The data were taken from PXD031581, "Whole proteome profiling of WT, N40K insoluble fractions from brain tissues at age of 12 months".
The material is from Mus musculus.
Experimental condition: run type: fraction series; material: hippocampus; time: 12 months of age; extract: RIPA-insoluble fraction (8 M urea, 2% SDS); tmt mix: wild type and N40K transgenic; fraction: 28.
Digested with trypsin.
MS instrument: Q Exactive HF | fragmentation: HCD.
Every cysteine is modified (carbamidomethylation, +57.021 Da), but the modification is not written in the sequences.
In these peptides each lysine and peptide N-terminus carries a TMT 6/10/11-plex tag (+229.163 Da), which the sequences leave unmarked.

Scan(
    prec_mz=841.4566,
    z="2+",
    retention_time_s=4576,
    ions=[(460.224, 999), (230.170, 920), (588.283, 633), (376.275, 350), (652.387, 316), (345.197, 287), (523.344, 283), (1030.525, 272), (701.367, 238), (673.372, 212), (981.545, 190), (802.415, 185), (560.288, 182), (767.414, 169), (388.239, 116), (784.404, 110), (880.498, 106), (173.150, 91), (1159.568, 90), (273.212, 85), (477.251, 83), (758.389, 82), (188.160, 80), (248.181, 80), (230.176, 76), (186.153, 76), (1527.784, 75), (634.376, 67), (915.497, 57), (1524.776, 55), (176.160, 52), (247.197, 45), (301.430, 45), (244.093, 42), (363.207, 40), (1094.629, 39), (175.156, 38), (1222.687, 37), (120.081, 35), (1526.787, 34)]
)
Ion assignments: {"y1": 376.275, "y2": 523.344, "y3": 652.387, "y4": 767.414, "y5": 880.498, "y6": 981.545, "y7": 1094.629, "y8": 1222.687, "b1": 345.197, "b2": 460.224, "b3": 588.283, "b4": 701.367, "b5": 802.415, "b6": 915.497, "b7": 1030.525, "b8": 1159.568, "y3-H2O": 634.376, "b5-H2O": 784.404, "a3": 560.288, "a4": 673.372, "internal DQ": 244.093, "Imm-F": 120.081, "tag ion": 230.170}
Candidate peptides:
1. DDQITLDEFK: 0.99
Chemical formula: C69[13C]8H122N14[15N]2O25 | Theoretical neutral mass: 1680.8976 Da | Mass error: +0.6 ppm | Intensity explained: 83% | Backbone bonds with an ion: 9 of 9 | Protein match: Visinin-like protein 1 (Vsnl1, P62761) | Precursor neutral mass: 1680.899 Da | Residues whose order the peaks leave open: none